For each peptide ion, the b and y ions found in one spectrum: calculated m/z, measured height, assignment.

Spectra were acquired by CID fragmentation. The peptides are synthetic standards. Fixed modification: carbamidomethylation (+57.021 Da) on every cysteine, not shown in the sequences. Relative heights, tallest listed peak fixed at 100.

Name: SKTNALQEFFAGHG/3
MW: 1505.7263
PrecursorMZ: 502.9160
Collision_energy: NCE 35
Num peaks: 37
159.095 1 b(3) 2+
171.082 1 y(4) 2+
213.098 3 y(2)
216.116 8 b(4) 2+
216.134 8 b(2)
244.616 4 y(5) 2+
251.635 1 b(5) 2+
270.120 13 y(3)
308.177 9 b(6) 2+
317.182 2 b(3)
318.150 14 y(6) 2+
341.157 33 y(4)
372.206 21 b(7) 2+
431.225 16 b(4)
436.727 35 b(8) 2+
446.701 29 y(8) 2+
488.225 100 y(5)
502.262 1 b(5)
503.243 1 y(9) 2+
510.261 5 b(9) 2+
538.762 3 y(10) 2+
583.796 18 b(10) 2+
595.783 2 y(11) 2+
615.346 24 b(6)
619.314 16 b(11) 2+
635.294 36 y(6)
646.307 11 y(12) 2+
710.354 2 y(13) 2+
716.354 3 b(13) 2+
743.405 11 b(7)
764.336 35 y(7)
872.447 10 b(8)
892.395 12 y(8)
1005.479 1 y(9)
1019.516 2 b(9)
1076.516 1 y(10)
1166.584 1 b(10)

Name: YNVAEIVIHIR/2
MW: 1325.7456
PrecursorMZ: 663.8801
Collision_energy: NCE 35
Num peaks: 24
278.114 55 b(2)
288.203 12 y(2)
319.211 1 y(5) 2+
377.182 26 b(3)
425.262 60 y(3)
440.274 4 y(7) 2+
448.219 9 b(4)
475.793 11 y(8) 2+
520.282 1 b(9) 2+
525.327 40 y(9) 2+
538.346 72 y(4)
577.262 17 b(5)
582.348 17 y(10) 2+
637.414 86 y(5)
690.346 15 b(6)
750.498 71 y(6)
789.414 18 b(7)
879.541 62 y(7)
902.498 11 b(8)
950.578 100 y(8)
1039.557 15 b(9)
1049.647 26 y(9)
1152.641 13 b(10)
1163.690 1 y(10)

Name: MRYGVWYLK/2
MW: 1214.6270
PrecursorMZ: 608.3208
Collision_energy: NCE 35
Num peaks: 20
260.197 20 y(2)
288.149 8 b(2)
304.155 1 b(5) 2+
305.173 2 y(4) 2+
354.708 1 y(5) 2+
397.194 4 b(6) 2+
423.260 18 y(3)
451.212 3 b(3)
464.750 33 y(7) 2+
478.726 16 b(7) 2+
508.234 4 b(4)
535.268 11 b(8) 2+
542.801 3 y(8) 2+
708.408 2 y(5)
765.429 10 y(6)
793.381 46 b(6)
928.493 32 y(7)
956.445 100 b(7)
1069.529 98 b(8)
1084.594 1 y(8)

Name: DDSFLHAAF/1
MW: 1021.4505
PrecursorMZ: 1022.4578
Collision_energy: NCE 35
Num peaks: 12
308.160 1 y(3)
318.093 1 b(3)
445.219 11 y(4)
465.162 1 b(4)
558.303 4 y(5)
578.246 3 b(5)
705.372 2 y(6)
715.305 37 b(6)
786.342 96 b(7)
792.404 14 y(7)
857.379 100 b(8)
907.431 7 y(8)

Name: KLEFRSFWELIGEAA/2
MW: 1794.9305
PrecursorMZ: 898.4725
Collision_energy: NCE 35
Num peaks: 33
290.135 1 y(3)
347.156 1 y(4)
371.229 5 b(3)
460.240 4 y(5)
518.297 1 b(4)
547.793 2 b(8) 2+
573.324 4 y(6)
612.314 8 b(9) 2+
639.828 1 y(11) 2+
668.856 61 b(10) 2+
674.398 6 b(5)
713.362 1 y(12) 2+
725.398 100 b(11) 2+
753.909 16 b(12) 2+
761.430 6 b(6)
777.883 1 y(13) 2+
818.430 88 b(13) 2+
834.425 1 y(14) 2+
853.949 61 b(14) 2+
888.446 1 y(8)
908.499 7 b(7)
1035.515 1 y(9)
1094.578 16 b(8)
1122.547 1 y(10)
1223.621 22 b(9)
1278.648 3 y(11)
1336.705 25 b(10)
1425.716 6 y(12)
1449.789 14 b(11)
1506.810 3 b(12)
1554.759 4 y(13)
1635.853 1 b(13)
1667.843 3 y(14)

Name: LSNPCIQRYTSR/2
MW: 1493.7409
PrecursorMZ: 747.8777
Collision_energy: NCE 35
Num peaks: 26
262.151 7 y(2)
315.166 4 b(3)
363.199 12 y(3)
412.219 2 b(4)
462.257 6 y(7) 2+
485.250 4 b(8) 2+
526.262 41 y(4)
542.272 5 y(8) 2+
572.250 26 b(5)
590.798 100 y(9) 2+
617.306 6 b(10) 2+
647.820 34 y(10) 2+
660.822 2 b(11) 2+
682.363 14 y(5)
685.334 9 b(6)
691.336 26 y(11) 2+
810.422 5 y(6)
813.392 4 b(7)
923.506 4 y(7)
969.493 22 b(8)
1083.536 2 y(8)
1132.557 12 b(9)
1180.589 5 y(9)
1233.604 13 b(10)
1294.632 1 y(10)
1320.636 27 b(11)

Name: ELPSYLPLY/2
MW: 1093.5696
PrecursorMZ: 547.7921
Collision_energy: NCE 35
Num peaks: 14
182.081 29 y(1)
243.134 8 b(2)
295.165 76 y(2)
340.187 1 b(3)
392.218 100 y(3)
427.219 7 b(4)
505.302 69 y(4)
590.282 38 b(5)
668.365 1 y(5)
703.366 96 b(6)
755.397 2 y(6)
800.419 4 b(7)
852.450 17 y(7)
913.503 41 b(8)

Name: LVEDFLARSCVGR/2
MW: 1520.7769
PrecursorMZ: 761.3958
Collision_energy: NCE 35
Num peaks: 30
213.160 1 b(2)
232.140 1 y(2)
331.209 2 y(3)
342.202 1 b(3)
367.690 1 y(6) 2+
403.208 1 y(7) 2+
457.229 2 b(4)
491.239 2 y(4)
516.280 3 b(9) 2+
533.285 100 y(9) 2+
578.271 10 y(5)
590.798 30 y(10) 2+
596.295 2 b(10) 2+
604.298 3 b(5)
655.320 5 y(11) 2+
674.340 3 b(12) 2+
704.854 5 y(12) 2+
717.382 11 b(6)
734.373 5 y(6)
788.419 13 b(7)
805.410 1 y(7)
918.494 1 y(8)
944.520 6 b(8)
1031.552 2 b(9)
1065.562 1 y(9)
1180.589 1 y(10)
1191.583 3 b(10)
1290.651 2 b(11)
1309.632 1 y(11)
1347.673 5 b(12)

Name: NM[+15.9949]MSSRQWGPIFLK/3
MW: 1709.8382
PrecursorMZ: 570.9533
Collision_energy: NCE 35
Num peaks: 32
204.136 1 y(3) 2+
260.197 1 y(2)
262.086 15 b(2)
309.205 2 y(5) 2+
337.715 2 y(6) 2+
362.149 2 b(6) 2+
407.265 3 y(3)
426.179 5 b(7) 2+
430.755 2 y(7) 2+
480.158 5 b(4)
494.784 2 y(8) 2+
519.218 11 b(8) 2+
520.349 2 y(4)
547.729 7 b(9) 2+
567.190 1 b(5)
596.255 1 b(10) 2+
616.351 9 y(10) 2+
617.402 11 y(5)
652.797 3 b(11) 2+
659.867 42 y(11) 2+
674.424 22 y(6)
723.291 2 b(6)
725.387 100 y(12) 2+
726.332 13 b(12) 2+
798.905 5 y(13) 2+
851.350 2 b(7)
860.503 4 y(7)
988.561 1 y(8)
1037.429 1 b(8)
1094.451 1 b(9)
1191.503 1 b(10)
1304.587 1 b(11)

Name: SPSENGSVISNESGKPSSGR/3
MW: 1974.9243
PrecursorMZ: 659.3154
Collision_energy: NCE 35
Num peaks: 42
185.092 1 b(2)
232.140 1 y(2)
252.132 1 y(5) 2+
272.124 1 b(3)
316.180 1 y(6) 2+
319.172 1 y(3)
344.690 1 y(7) 2+
388.206 7 y(8) 2+
401.167 6 b(4)
406.204 2 y(4)
452.728 2 y(9) 2+
503.257 45 y(5)
509.749 8 y(10) 2+
515.210 5 b(5)
553.265 35 y(11) 2+
572.231 1 b(6)
609.807 48 y(12) 2+
659.263 1 b(7)
659.341 1 y(13) 2+
688.374 7 y(7)
702.857 23 y(14) 2+
731.368 62 y(15) 2+
758.332 5 b(8)
775.406 9 y(8)
788.390 91 y(16) 2+
829.387 1 b(17) 2+
852.911 46 y(17) 2+
871.416 4 b(9)
896.427 100 y(18) 2+
901.414 3 b(19) 2+
904.448 2 y(9)
944.953 1 y(19) 2+
958.448 2 b(10)
1018.491 2 y(10)
1072.491 1 b(11)
1105.523 5 y(11)
1201.533 2 b(12)
1218.607 2 y(12)
1288.565 1 b(13)
1317.676 1 y(13)
1345.587 1 b(14)
1473.682 1 b(15)

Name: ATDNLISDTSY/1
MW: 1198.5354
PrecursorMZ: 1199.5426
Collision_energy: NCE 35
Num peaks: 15
370.161 1 y(3)
402.162 3 b(4)
485.188 3 y(4)
515.246 34 b(5)
572.220 6 y(5)
628.330 80 b(6)
685.304 31 y(6)
715.362 24 b(7)
798.388 20 y(7)
830.389 47 b(8)
912.431 5 y(8)
931.437 98 b(9)
1018.469 100 b(10)
1027.458 1 y(9)
1128.505 7 y(10)

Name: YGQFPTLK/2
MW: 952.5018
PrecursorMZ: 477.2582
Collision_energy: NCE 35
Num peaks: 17
147.113 4 y(1)
221.092 21 b(2)
229.652 4 y(4) 2+
260.197 3 y(2)
303.186 1 y(5) 2+
349.151 35 b(3)
361.245 5 y(3)
367.216 26 y(6) 2+
395.727 1 y(7) 2+
458.297 53 y(4)
496.219 15 b(4)
593.272 2 b(5)
605.366 100 y(5)
694.320 1 b(6)
733.424 39 y(6)
790.446 42 y(7)
807.404 11 b(7)

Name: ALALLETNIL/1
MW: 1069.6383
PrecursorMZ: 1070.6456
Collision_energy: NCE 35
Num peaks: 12
369.250 1 b(4)
460.277 1 y(4)
482.334 1 b(5)
589.319 1 y(5)
611.376 4 b(6)
702.403 1 y(6)
712.424 3 b(7)
815.487 1 y(7)
826.467 19 b(8)
886.524 1 y(8)
939.551 100 b(9)
999.608 1 y(9)